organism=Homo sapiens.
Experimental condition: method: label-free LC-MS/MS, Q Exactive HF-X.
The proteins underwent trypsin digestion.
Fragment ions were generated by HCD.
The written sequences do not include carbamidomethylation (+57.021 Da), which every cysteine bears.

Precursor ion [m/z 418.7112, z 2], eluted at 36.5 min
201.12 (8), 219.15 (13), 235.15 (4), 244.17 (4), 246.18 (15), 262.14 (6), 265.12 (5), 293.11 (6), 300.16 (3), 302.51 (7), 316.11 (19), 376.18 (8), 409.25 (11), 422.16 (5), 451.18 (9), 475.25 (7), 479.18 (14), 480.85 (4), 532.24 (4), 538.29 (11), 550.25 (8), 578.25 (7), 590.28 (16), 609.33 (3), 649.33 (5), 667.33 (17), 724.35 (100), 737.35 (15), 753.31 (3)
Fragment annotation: y2+ +DK 262.14 | y3+ +N 376.18 | y4+ +V 475.25 | y5+ +D 590.28 | y6+ +F 737.35 | a2+ 219.15
Matches:
1. VFDVNDK, probability 99%
PTMs: none | Calculated monoisotopic mass: 835.4076 Da | From protein: Ephrin-A5 (EFNA5, P52803) | Residues: 174-180 | Protein's organism: Homo sapiens